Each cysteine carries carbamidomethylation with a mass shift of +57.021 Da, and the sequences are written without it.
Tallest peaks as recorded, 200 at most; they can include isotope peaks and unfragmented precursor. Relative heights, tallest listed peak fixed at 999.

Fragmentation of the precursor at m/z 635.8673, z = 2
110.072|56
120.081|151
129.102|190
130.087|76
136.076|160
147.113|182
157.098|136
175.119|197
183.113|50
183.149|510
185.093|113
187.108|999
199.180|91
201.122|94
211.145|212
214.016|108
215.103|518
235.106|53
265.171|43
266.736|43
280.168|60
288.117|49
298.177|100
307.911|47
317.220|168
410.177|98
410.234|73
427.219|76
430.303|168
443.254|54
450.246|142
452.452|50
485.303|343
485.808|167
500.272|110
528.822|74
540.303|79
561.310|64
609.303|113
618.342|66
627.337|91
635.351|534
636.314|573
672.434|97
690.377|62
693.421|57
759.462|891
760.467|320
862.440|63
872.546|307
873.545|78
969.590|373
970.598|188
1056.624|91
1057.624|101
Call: DVSPISEIIGIK
Est. probability: 99%
Mods: none
Molecular formula: C57H99N13O19
Monoisotopic mass: 1269.7180 Da
Cleavages seen: 8 of 11
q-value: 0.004
Precursor neutral mass: 1269.720 Da
Stretches of unproven order: D1-V2, E7-I8, G10-I11
Fragment assignments:
129.102,y1-18
130.087,y1-17
147.113,y1
157.098,internal-SP-28
183.113,internal-IS-18
183.149,internal-PI-28
185.093,internal-SP
187.108,a2
201.122,internal-IS
211.145,internal-PI
215.103,b2
280.168,internal-SPI-18
298.177,internal-SPI
317.220,y3
427.219,internal-PISE
430.303,y4
443.254,internal-ISEI
485.303,y9^2+
485.808,y9^2+ iso1
528.822,y10^2+
540.303,internal-PISEI
672.434,y6
759.462,y7
760.467,y7 iso1
872.546,y8
873.545,y8 iso1
969.590,y9
970.598,y9 iso1
1056.624,y10
1057.624,y10 iso1

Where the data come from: The sample derives from Dreissena rostriformis bugensis. Quagga mussels (Dreissena bugensis) were exposed for nine days to microplastic particles of polyamide, polyethylene terephthalate, polystyrene or polylactic acid, or to ground mussel shell as a natural particle control. Behaviour, antioxidant enzyme activity and the digestive gland proteome were compared between exposure groups. The peptides come from proteins digested with trypsin. Spectra from Q Exactive HF-X.